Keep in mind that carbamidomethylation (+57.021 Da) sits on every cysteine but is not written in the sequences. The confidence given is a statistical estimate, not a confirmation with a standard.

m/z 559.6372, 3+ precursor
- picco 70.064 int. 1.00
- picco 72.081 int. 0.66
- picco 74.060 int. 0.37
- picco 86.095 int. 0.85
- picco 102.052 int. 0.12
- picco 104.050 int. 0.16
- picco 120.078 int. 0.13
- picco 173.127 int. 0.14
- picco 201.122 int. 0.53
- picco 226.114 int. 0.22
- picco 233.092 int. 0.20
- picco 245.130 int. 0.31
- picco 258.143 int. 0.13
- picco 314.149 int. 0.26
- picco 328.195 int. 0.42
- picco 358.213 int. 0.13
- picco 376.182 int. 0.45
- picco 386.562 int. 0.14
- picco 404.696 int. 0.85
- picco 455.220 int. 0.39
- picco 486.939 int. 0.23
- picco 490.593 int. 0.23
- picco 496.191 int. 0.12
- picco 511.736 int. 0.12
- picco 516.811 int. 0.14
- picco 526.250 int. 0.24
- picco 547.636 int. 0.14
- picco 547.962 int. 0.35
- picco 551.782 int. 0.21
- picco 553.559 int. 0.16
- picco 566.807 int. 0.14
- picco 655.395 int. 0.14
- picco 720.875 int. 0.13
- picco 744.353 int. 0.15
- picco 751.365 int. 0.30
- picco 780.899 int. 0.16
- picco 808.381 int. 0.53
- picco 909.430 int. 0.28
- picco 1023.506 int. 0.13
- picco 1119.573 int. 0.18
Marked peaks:
70.06: P immonium
72.08: V immonium
74.06: y_1^2+
86.10: L/I immonium
104.05: M immonium
173.13: a_2
201.12: b_2
245.13: int MI
258.14: y_2-H2O
314.15: b_3-H2O
358.21: int MIL
376.18: y_6^2+
404.70: y_7^2+
455.22: y_8^2+
526.25: y_4
551.78: y_10-NH3^2+
655.40: b_6
751.37: y_6
780.90: y_14-NH3^2+
808.38: y_7
909.43: y_8
1119.57: y_10
Likeliest peptide: VTMILPLTGPQYSEK, confident
Modifications: none
Calculated mass: 1675.8855 Da
Cleavages seen: 8 of 14
Precursor neutral mass: 1675.890 Da
Order taken from the database: V1-T2, M3-L5, P10-Q11, Y12-E14

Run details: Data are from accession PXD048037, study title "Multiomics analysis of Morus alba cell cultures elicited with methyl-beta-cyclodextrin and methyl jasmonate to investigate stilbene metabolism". In terms of species, the sample is from Morus alba. Conditions of this sample: material: suspension culture cells; extract: total protein, phenol extraction, tryptic digest. Digestion protease: trypsin. MS2 spectra: CID, acquired on 6550 iFunnel Q-TOF LC/MS.